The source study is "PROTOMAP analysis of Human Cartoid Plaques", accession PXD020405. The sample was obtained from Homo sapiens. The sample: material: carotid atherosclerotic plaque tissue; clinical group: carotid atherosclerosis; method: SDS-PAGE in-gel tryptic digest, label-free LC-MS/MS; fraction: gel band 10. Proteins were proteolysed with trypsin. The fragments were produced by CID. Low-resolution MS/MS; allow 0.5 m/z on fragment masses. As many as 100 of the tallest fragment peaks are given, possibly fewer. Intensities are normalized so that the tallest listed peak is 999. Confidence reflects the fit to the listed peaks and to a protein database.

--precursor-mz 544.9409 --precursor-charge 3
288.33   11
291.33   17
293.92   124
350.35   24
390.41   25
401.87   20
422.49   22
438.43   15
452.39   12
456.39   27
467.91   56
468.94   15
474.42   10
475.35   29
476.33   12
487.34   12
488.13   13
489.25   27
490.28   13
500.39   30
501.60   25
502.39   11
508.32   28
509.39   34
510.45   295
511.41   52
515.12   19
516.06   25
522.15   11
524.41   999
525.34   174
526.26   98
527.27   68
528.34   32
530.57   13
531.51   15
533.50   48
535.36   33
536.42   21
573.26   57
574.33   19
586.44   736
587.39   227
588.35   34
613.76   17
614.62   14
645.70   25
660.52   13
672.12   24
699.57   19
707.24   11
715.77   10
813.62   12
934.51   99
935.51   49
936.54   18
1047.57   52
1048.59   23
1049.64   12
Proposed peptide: TPC[+71.0371]TVSC[+57.0215]NIPVVSGK
Estimated confidence: 0.70
Neutral mass: 1631.801 Da
Peak assignments: 293.92 -> y_6++, 350.35 -> y_7++, 390.41 -> y_4, 456.39 -> b_4-H2O, 467.91 -> b_8++, 489.25 -> y_5, 524.41 -> b_9++, 573.26 -> b_5, 574.33 -> b_5 iso1, 586.44 -> y_6, 587.39 -> y_6 iso1, 672.12 -> b_12++, 934.51 -> b_8, 935.51 -> b_8 iso1, 1047.57 -> b_9, 1048.59 -> b_9 iso1